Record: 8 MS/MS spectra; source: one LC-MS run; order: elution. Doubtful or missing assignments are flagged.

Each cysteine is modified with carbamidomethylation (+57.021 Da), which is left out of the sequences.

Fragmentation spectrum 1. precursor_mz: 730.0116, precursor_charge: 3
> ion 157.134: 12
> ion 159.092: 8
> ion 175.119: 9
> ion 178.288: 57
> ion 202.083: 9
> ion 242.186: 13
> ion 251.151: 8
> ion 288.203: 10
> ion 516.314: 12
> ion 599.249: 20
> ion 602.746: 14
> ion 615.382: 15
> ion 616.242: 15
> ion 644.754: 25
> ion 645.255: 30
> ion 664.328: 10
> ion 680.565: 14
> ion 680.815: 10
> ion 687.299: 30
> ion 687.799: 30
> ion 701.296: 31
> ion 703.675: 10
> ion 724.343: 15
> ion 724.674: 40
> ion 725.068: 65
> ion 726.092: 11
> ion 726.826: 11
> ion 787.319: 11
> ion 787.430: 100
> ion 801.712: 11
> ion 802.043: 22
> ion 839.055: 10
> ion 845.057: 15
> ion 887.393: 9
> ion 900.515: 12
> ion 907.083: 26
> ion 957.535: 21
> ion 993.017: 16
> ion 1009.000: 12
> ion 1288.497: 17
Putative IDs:
  LHVHDENN[Ammonia-loss]ECGIGDVVEIR | 20%
  LHVHDEN[Ammonia-loss]NECGIGDVVEIR | 20%
The fragments leave the site open.
Observed mass: 2187.013 Da
Peak assignments, taking the likeliest candidate:
> ion 157.134: 12 "unassigned"
> ion 159.092: 8 "unassigned"
> ion 175.119: 9 "y(1)"
> ion 178.288: 57 "unassigned"
> ion 202.083: 9 "unassigned"
> ion 242.186: 13 "unassigned"
> ion 251.151: 8 "b(2)"
> ion 288.203: 10 "y(2)"
> ion 516.314: 12 "y(4)"
> ion 599.249: 20 "unassigned"
> ion 602.746: 14 "unassigned"
> ion 615.382: 15 "y(5)"
> ion 616.242: 15 "b(10) 2+"
> ion 644.754: 25 "b(11) 2+"
> ion 645.255: 30 "b(11) 2+ isotope"
> ion 664.328: 10 "unassigned"
> ion 680.565: 14 "unassigned"
> ion 680.815: 10 "unassigned"
> ion 687.299: 30 "unassigned"
> ion 687.799: 30 "unassigned"
> ion 701.296: 31 "b(12) 2+"
> ion 703.675: 10 "unassigned"
> ion 724.343: 15 "unassigned"
> ion 724.674: 40 "unassigned"
> ion 725.068: 65 "unassigned"
> ion 726.092: 11 "unassigned"
> ion 726.826: 11 "unassigned"
> ion 787.319: 11 "b(14) 2+"
> ion 787.430: 100 "y(7)"
> ion 801.712: 11 "unassigned"
> ion 802.043: 22 "unassigned"
> ion 839.055: 10 "unassigned"
> ion 845.057: 15 "unassigned"
> ion 887.393: 9 "unassigned"
> ion 900.515: 12 "y(8)"
> ion 907.083: 26 "unassigned"
> ion 957.535: 21 "y(9)"
> ion 993.017: 16 "unassigned"
> ion 1009.000: 12 "unassigned"
> ion 1288.497: 17 "b(11)"

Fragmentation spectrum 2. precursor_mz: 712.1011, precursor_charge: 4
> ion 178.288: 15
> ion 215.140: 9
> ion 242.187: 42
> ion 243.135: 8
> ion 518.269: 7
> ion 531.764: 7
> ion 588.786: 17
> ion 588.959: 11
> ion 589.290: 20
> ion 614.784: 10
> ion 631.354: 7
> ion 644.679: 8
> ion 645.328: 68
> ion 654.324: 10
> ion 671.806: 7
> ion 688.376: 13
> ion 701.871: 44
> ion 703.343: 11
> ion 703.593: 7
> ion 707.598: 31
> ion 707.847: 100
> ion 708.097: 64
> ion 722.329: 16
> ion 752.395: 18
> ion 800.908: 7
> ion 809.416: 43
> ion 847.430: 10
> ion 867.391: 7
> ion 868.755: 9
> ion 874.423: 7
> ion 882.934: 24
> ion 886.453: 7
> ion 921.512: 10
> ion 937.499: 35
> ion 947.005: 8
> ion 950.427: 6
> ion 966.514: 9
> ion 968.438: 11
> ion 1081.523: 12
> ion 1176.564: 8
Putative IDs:
  IEKDW[Dioxidation]YTLM[Oxidation]NTIINGSASEADAARK | 85%
Calculated monoisotopic mass: 2844.3600 Da
Explained intensity: 75%
Protein match: Stringent starvation protein A (sspA, P0ACA5)
Observed mass: 2844.375 Da
Residues whose order the peaks leave open: I1-E2, K3-Y6, G15-A17, S18-E19, A20-K25
Peak assignments:
> ion 178.288: 15 "unassigned"
> ion 215.140: 9 "a(2)"
> ion 242.187: 42 "unassigned"
> ion 243.135: 8 "b(2)"
> ion 518.269: 7 "unassigned"
> ion 531.764: 7 "y(11) 2+"
> ion 588.786: 17 "y(12) 2+"
> ion 588.959: 11 "y(17) 3+"
> ion 589.290: 20 "y(17) 3+ isotope"
> ion 614.784: 10 "b(9) 2+"
> ion 631.354: 7 "y(6)"
> ion 644.679: 8 "unassigned"
> ion 645.328: 68 "y(13) 2+"
> ion 654.324: 10 "unassigned"
> ion 671.806: 7 "b(10) 2+"
> ion 688.376: 13 "unassigned"
> ion 701.871: 44 "y(14) 2+"
> ion 703.343: 11 "unassigned"
> ion 703.593: 7 "unassigned"
> ion 707.598: 31 "prec-H2O 4+"
> ion 707.847: 100 "prec-NH3 4+"
> ion 708.097: 64 "prec-NH3 4+ isotope"
> ion 722.329: 16 "b(11) 2+"
> ion 752.395: 18 "y(15) 2+"
> ion 800.908: 7 "y(16)-NH3 2+"
> ion 809.416: 43 "y(16) 2+"
> ion 847.430: 10 "y(8)"
> ion 867.391: 7 "b(6)"
> ion 868.755: 9 "unassigned"
> ion 874.423: 7 "y(17)-NH3 2+"
> ion 882.934: 24 "y(17) 2+"
> ion 886.453: 7 "unassigned"
> ion 921.512: 10 "unassigned"
> ion 937.499: 35 "unassigned"
> ion 947.005: 8 "unassigned"
> ion 950.427: 6 "b(7)-H2O"
> ion 966.514: 9 "unassigned"
> ion 968.438: 11 "b(7)"
> ion 1081.523: 12 "b(8)"
> ion 1176.564: 8 "y(12)"

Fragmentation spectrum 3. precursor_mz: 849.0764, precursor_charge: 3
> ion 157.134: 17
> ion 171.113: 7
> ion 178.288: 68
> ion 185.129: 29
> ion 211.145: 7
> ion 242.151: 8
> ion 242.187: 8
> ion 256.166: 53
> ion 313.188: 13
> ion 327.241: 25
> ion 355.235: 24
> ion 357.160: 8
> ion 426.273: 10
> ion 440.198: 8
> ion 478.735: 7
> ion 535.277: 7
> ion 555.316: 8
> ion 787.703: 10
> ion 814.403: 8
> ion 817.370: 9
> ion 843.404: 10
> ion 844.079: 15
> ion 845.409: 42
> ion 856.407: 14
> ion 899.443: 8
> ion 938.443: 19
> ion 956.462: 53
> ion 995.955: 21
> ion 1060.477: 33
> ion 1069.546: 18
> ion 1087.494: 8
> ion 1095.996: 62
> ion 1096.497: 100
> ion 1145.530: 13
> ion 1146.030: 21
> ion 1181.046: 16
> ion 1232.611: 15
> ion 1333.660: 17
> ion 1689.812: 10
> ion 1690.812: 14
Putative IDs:
  IAAVAEDGEPCVTYIGAD[Dehydrated]GAGHYVK | 80%
Observed mass: 2544.207 Da
Peak assignments:
> ion 157.134: 17 "a(2)"
> ion 171.113: 7 "int. AV"
> ion 178.288: 68 "unassigned"
> ion 185.129: 29 "b(2)"
> ion 211.145: 7 "unassigned"
> ion 242.151: 8 "int. AAV"
> ion 242.187: 8 "unassigned"
> ion 256.166: 53 "b(3)"
> ion 313.188: 13 "int. AAVA"
> ion 327.241: 25 "a(4)"
> ion 355.235: 24 "b(4)"
> ion 357.160: 8 "int. PCV"
> ion 426.273: 10 "b(5)"
> ion 440.198: 8 "unassigned"
> ion 478.735: 7 "y(10) 2+"
> ion 535.277: 7 "y(11) 2+"
> ion 555.316: 8 "b(6)"
> ion 787.703: 10 "y(23) 3+"
> ion 814.403: 8 "unassigned"
> ion 817.370: 9 "unassigned"
> ion 843.404: 10 "prec-NH3 3+"
> ion 844.079: 15 "unassigned"
> ion 845.409: 42 "y(16) 2+"
> ion 856.407: 14 "b(9)"
> ion 899.443: 8 "y(9)"
> ion 938.443: 19 "y(18) 2+"
> ion 956.462: 53 "y(10)"
> ion 995.955: 21 "y(19) 2+"
> ion 1060.477: 33 "y(20) 2+"
> ion 1069.546: 18 "y(11)"
> ion 1087.494: 8 "unassigned"
> ion 1095.996: 62 "y(21) 2+"
> ion 1096.497: 100 "y(21) 2+ isotope"
> ion 1145.530: 13 "y(22) 2+"
> ion 1146.030: 21 "y(22) 2+ isotope"
> ion 1181.046: 16 "y(23) 2+"
> ion 1232.611: 15 "y(12)"
> ion 1333.660: 17 "y(13)"
> ion 1689.812: 10 "y(16)"
> ion 1690.812: 14 "y(16) isotope"

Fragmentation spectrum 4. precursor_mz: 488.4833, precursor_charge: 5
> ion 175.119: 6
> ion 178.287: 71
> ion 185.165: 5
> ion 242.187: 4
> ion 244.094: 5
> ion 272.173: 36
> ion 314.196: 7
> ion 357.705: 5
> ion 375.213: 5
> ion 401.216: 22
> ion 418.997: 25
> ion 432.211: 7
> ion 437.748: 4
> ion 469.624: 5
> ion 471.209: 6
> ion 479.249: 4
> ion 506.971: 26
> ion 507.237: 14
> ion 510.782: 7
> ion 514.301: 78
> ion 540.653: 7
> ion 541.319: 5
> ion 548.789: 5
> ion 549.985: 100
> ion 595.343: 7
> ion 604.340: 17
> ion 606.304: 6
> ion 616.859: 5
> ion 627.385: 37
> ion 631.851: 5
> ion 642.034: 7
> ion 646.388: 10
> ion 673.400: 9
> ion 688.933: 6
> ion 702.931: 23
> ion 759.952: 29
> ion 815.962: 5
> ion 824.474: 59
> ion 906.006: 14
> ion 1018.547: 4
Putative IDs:
  KQLFIHRPTIGLNEYLIEPR selected as M+1 | 90%
Calculated monoisotopic mass: 2436.3641 Da
Explained intensity: 68%
Protein match: Stress response kinase A (srkA, Q8X8H9)
Observed mass: 2437.380 Da (M+1 peak)
Residues whose order the peaks leave open: K1-G11
Peak assignments:
> ion 175.119: 6 "y(1)"
> ion 178.287: 71 "unassigned"
> ion 185.165: 5 "unassigned"
> ion 242.187: 4 "unassigned"
> ion 244.094: 5 "int. NE"
> ion 272.173: 36 "y(2)"
> ion 314.196: 7 "y(5) 2+"
> ion 357.705: 5 "unassigned"
> ion 375.213: 5 "unassigned"
> ion 401.216: 22 "y(3)"
> ion 418.997: 25 "unassigned"
> ion 432.211: 7 "unassigned"
> ion 437.748: 4 "unassigned"
> ion 469.624: 5 "unassigned"
> ion 471.209: 6 "unassigned"
> ion 479.249: 4 "unassigned"
> ion 506.971: 26 "b(13) 3+"
> ion 507.237: 14 "unassigned"
> ion 510.782: 7 "unassigned"
> ion 514.301: 78 "y(4)"
> ion 540.653: 7 "unassigned"
> ion 541.319: 5 "unassigned"
> ion 548.789: 5 "unassigned"
> ion 549.985: 100 "b(14) 3+"
> ion 595.343: 7 "unassigned"
> ion 604.340: 17 "b(15) 3+"
> ion 606.304: 6 "unassigned"
> ion 616.859: 5 "unassigned"
> ion 627.385: 37 "y(5)"
> ion 631.851: 5 "unassigned"
> ion 642.034: 7 "b(16) 3+"
> ion 646.388: 10 "b(11) 2+"
> ion 673.400: 9 "unassigned"
> ion 688.933: 6 "unassigned"
> ion 702.931: 23 "b(12) 2+"
> ion 759.952: 29 "b(13) 2+"
> ion 815.962: 5 "b(14)-NH3 2+"
> ion 824.474: 59 "b(14) 2+"
> ion 906.006: 14 "b(15) 2+"
> ion 1018.547: 4 "unassigned"

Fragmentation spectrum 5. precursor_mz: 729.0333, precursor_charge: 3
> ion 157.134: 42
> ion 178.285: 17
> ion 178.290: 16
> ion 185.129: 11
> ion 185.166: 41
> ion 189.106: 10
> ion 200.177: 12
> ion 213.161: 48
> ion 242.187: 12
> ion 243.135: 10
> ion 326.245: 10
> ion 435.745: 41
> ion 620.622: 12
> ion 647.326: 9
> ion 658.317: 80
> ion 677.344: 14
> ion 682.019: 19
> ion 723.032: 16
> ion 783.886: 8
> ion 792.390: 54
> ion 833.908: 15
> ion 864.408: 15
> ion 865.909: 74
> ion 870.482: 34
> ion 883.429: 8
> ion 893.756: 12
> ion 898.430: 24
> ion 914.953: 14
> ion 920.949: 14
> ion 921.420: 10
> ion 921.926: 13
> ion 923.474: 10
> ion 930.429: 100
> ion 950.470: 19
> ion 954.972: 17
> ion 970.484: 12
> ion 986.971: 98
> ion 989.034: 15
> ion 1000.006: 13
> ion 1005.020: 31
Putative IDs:
  LVIEM[Oxidation]ETN[Ammonia-loss]GTIDPEEAIRR | 35%
Observed mass: 2184.078 Da
Peak assignments:
> ion 157.134: 42 "int. AI-CO"
> ion 178.285: 17 "unassigned"
> ion 178.290: 16 "unassigned"
> ion 185.129: 11 "int. AI"
> ion 185.166: 41 "a(2)"
> ion 189.106: 10 "unassigned"
> ion 200.177: 12 "unassigned"
> ion 213.161: 48 "b(2)"
> ion 242.187: 12 "unassigned"
> ion 243.135: 10 "int. IE"
> ion 326.245: 10 "b(3)"
> ion 435.745: 41 "y(7) 2+"
> ion 620.622: 12 "y(16) 3+"
> ion 647.326: 9 "unassigned"
> ion 658.317: 80 "y(17) 3+"
> ion 677.344: 14 "y(12) 2+"
> ion 682.019: 19 "unassigned"
> ion 723.032: 16 "prec-H2O 3+"
> ion 783.886: 8 "unassigned"
> ion 792.390: 54 "y(14) 2+"
> ion 833.908: 15 "y(15)-CH4SO 2+"
> ion 864.408: 15 "unassigned"
> ion 865.909: 74 "y(15) 2+"
> ion 870.482: 34 "y(7)"
> ion 883.429: 8 "unassigned"
> ion 893.756: 12 "unassigned"
> ion 898.430: 24 "y(16)-CH4SO 2+"
> ion 914.953: 14 "unassigned"
> ion 920.949: 14 "unassigned"
> ion 921.420: 10 "y(16)-H2O 2+"
> ion 921.926: 13 "y(16)-H2O 2+ isotope"
> ion 923.474: 10 "unassigned"
> ion 930.429: 100 "y(16) 2+"
> ion 950.470: 19 "unassigned"
> ion 954.972: 17 "y(17)-CH4SO 2+"
> ion 970.484: 12 "unassigned"
> ion 986.971: 98 "y(17) 2+"
> ion 989.034: 15 "unassigned"
> ion 1000.006: 13 "unassigned"
> ion 1005.020: 31 "unassigned"

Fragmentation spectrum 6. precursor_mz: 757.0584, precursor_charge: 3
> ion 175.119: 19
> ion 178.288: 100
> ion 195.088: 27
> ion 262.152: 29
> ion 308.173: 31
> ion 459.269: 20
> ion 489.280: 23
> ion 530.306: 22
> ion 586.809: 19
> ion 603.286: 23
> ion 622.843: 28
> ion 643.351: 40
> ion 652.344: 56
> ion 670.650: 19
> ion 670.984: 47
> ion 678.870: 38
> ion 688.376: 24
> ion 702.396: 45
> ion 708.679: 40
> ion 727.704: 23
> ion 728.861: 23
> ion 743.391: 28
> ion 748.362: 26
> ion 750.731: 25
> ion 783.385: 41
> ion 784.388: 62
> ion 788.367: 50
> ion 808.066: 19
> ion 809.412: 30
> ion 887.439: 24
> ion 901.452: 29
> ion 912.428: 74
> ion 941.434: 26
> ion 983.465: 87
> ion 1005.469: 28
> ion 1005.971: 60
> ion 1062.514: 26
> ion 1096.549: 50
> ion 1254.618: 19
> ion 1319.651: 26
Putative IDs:
  GHIPSPLPSQSALAEMYNISR selected as M+1 | 99%
Calculated monoisotopic mass: 2267.1369 Da
Explained intensity: 48%
Protein match: Probable HTH-type transcriptional regulator LgoR (lgoR, P39399)
Observed mass: 2268.153 Da (M+1 peak)
Residues whose order the peaks leave open: G1-H2, P4-L7, P8-Q10, S11-A12, N18-I19
Peak assignments:
> ion 175.119: 19 "y(1)"
> ion 178.288: 100 "unassigned"
> ion 195.088: 27 "b(2)"
> ion 262.152: 29 "y(2)"
> ion 308.173: 31 "b(3)"
> ion 459.269: 20 "unassigned"
> ion 489.280: 23 "y(4)"
> ion 530.306: 22 "unassigned"
> ion 586.809: 19 "b(12) 2+"
> ion 603.286: 23 "unassigned"
> ion 622.843: 28 "unassigned"
> ion 643.351: 40 "b(13) 2+"
> ion 652.344: 56 "y(5)"
> ion 670.650: 19 "unassigned"
> ion 670.984: 47 "unassigned"
> ion 678.870: 38 "b(14) 2+"
> ion 688.376: 24 "unassigned"
> ion 702.396: 45 "b(7)"
> ion 708.679: 40 "unassigned"
> ion 727.704: 23 "unassigned"
> ion 728.861: 23 "unassigned"
> ion 743.391: 28 "b(15) 2+"
> ion 748.362: 26 "unassigned"
> ion 750.731: 25 "unassigned"
> ion 783.385: 41 "y(6)"
> ion 784.388: 62 "y(6) isotope"
> ion 788.367: 50 "unassigned"
> ion 808.066: 19 "unassigned"
> ion 809.412: 30 "unassigned"
> ion 887.439: 24 "unassigned"
> ion 901.452: 29 "unassigned"
> ion 912.428: 74 "y(7)"
> ion 941.434: 26 "unassigned"
> ion 983.465: 87 "y(8)"
> ion 1005.469: 28 "unassigned"
> ion 1005.971: 60 "unassigned"
> ion 1062.514: 26 "unassigned"
> ion 1096.549: 50 "y(9)"
> ion 1254.618: 19 "y(11)"
> ion 1319.651: 26 "unassigned"

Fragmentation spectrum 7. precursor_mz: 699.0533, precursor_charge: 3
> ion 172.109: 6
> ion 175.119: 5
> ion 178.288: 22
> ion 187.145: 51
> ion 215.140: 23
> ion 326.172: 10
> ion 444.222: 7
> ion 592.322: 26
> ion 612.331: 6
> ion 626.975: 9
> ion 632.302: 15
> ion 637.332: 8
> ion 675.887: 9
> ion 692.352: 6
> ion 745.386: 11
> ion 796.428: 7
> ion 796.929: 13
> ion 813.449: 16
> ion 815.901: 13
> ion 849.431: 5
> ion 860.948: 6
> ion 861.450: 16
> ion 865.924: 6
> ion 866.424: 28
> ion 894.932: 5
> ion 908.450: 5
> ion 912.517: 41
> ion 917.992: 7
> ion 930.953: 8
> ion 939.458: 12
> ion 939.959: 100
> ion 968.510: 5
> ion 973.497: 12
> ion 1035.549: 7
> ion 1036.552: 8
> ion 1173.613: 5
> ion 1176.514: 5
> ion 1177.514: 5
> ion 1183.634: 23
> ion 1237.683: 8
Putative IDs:
  RIE[Methyl]ELTGVPIDIISTGPDR | 15%
  RIEE[Methyl]LTGVPIDIISTGPDR | 15%
  R[Methyl]IEELTGVPIDIISTGPDR | 10%
The fragments leave the site open.
Observed mass: 2094.138 Da
Peak assignments, taking the likeliest candidate:
> ion 172.109: 6 "unassigned"
> ion 175.119: 5 "y(1)"
> ion 178.288: 22 "unassigned"
> ion 187.145: 51 "unassigned"
> ion 215.140: 23 "unassigned"
> ion 326.172: 10 "int. PID"
> ion 444.222: 7 "y(4)"
> ion 592.322: 26 "y(11) 2+"
> ion 612.331: 6 "unassigned"
> ion 626.975: 9 "unassigned"
> ion 632.302: 15 "y(6)"
> ion 637.332: 8 "unassigned"
> ion 675.887: 9 "b(12) 2+"
> ion 692.352: 6 "unassigned"
> ion 745.386: 11 "y(7)"
> ion 796.428: 7 "b(7)-NH3"
> ion 796.929: 13 "unassigned"
> ion 813.449: 16 "b(7)"
> ion 815.901: 13 "unassigned"
> ion 849.431: 5 "unassigned"
> ion 860.948: 6 "unassigned"
> ion 861.450: 16 "unassigned"
> ion 865.924: 6 "unassigned"
> ion 866.424: 28 "unassigned"
> ion 894.932: 5 "unassigned"
> ion 908.450: 5 "unassigned"
> ion 912.517: 41 "b(8)"
> ion 917.992: 7 "unassigned"
> ion 930.953: 8 "unassigned"
> ion 939.458: 12 "unassigned"
> ion 939.959: 100 "unassigned"
> ion 968.510: 5 "unassigned"
> ion 973.497: 12 "y(9)"
> ion 1035.549: 7 "unassigned"
> ion 1036.552: 8 "unassigned"
> ion 1173.613: 5 "unassigned"
> ion 1176.514: 5 "unassigned"
> ion 1177.514: 5 "unassigned"
> ion 1183.634: 23 "y(11)"
> ion 1237.683: 8 "b(11)"

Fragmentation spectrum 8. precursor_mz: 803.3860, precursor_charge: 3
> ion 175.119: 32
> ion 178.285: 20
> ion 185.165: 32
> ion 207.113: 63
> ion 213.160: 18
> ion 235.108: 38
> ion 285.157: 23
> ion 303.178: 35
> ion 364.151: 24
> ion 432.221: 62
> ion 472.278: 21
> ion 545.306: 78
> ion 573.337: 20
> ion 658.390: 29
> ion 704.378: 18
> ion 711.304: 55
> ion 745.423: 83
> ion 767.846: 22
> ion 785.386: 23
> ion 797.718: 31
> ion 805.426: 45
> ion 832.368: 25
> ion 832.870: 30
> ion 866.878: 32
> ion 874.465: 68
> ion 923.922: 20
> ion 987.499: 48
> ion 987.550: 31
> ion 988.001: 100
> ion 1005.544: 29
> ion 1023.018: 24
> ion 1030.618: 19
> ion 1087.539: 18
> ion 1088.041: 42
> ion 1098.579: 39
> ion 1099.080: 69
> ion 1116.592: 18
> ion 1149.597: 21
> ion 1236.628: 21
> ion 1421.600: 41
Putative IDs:
  NAVE[Methyl]NHFDTSYELESLLEQR | 55%
  NAVENHFD[Methyl]TSYELESLLEQR | 25%
The fragments leave the site open.
Observed mass: 2407.136 Da
Peak assignments, taking the likeliest candidate:
> ion 175.119: 32 "y(1)"
> ion 178.285: 20 "unassigned"
> ion 185.165: 32 "unassigned"
> ion 207.113: 63 "unassigned"
> ion 213.160: 18 "unassigned"
> ion 235.108: 38 "unassigned"
> ion 285.157: 23 "b(3)"
> ion 303.178: 35 "y(2)"
> ion 364.151: 24 "int. FDT"
> ion 432.221: 62 "y(3)"
> ion 472.278: 21 "unassigned"
> ion 545.306: 78 "y(4)"
> ion 573.337: 20 "unassigned"
> ion 658.390: 29 "y(5)"
> ion 704.378: 18 "unassigned"
> ion 711.304: 55 "b(12) 2+"
> ion 745.423: 83 "y(6)"
> ion 767.846: 22 "b(13) 2+"
> ion 785.386: 23 "unassigned"
> ion 797.718: 31 "prec-NH3 3+"
> ion 805.426: 45 "unassigned"
> ion 832.368: 25 "b(14) 2+"
> ion 832.870: 30 "b(14) 2+ isotope"
> ion 866.878: 32 "b(15)-H2O 2+"
> ion 874.465: 68 "y(7)"
> ion 923.922: 20 "unassigned"
> ion 987.499: 48 "unassigned"
> ion 987.550: 31 "y(8)"
> ion 988.001: 100 "unassigned"
> ion 1005.544: 29 "unassigned"
> ion 1023.018: 24 "unassigned"
> ion 1030.618: 19 "unassigned"
> ion 1087.539: 18 "unassigned"
> ion 1088.041: 42 "unassigned"
> ion 1098.579: 39 "y(9)-H2O"
> ion 1099.080: 69 "unassigned"
> ion 1116.592: 18 "y(9)"
> ion 1149.597: 21 "unassigned"
> ion 1236.628: 21 "unassigned"
> ion 1421.600: 41 "b(12)"

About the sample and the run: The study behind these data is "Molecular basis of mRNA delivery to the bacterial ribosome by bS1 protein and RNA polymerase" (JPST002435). The biological source of the sample is Escherichia coli. Recorded for this sample: fraction: peptide SEC fraction 8. Proteins were digested with trypsin. Peptides were fragmented with HCD and the spectra were recorded on Orbitrap Fusion Lumos.